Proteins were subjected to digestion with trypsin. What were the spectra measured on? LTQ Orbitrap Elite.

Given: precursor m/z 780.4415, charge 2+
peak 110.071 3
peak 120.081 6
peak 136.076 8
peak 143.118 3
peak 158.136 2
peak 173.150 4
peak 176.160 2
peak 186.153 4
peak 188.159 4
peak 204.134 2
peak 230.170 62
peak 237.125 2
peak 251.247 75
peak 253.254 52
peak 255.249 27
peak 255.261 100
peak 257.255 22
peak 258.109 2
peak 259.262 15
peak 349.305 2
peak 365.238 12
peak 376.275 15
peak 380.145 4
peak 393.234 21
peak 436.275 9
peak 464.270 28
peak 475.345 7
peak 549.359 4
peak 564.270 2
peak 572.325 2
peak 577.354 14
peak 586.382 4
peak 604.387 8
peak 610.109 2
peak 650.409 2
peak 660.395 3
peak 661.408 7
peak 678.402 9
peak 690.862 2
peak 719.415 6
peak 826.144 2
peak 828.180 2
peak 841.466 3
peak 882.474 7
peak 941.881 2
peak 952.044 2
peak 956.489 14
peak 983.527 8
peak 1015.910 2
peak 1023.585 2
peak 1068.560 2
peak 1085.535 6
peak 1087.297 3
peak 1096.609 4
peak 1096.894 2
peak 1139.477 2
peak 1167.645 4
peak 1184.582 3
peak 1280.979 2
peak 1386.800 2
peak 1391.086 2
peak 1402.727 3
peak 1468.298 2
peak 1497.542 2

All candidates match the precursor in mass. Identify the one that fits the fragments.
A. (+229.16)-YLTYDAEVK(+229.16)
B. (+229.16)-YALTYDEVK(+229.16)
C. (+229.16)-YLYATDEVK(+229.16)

The answer is B, (+229.16)-YALTYDEVK(+229.16). Matched b and y fragment ions: 8 for A, 15 for B and 10 for C.

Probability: 0.99
Peak labels: 136.076 Imm-Y; 230.170 tag ion; 365.238 a1; 376.275 y1; 380.145 int TYD; 393.234 b1; 436.275 a2; 464.270 b2; 475.345 y2; 549.359 a3; 577.354 b3; 586.382 y3-H2O; 604.387 y3; 650.409 a4; 660.395 b4-H2O; 678.402 b4; 719.415 y4; 841.466 b5; 882.474 y5; 956.489 b6; 983.527 y6; 1085.535 b7; 1096.609 y7; 1167.645 y8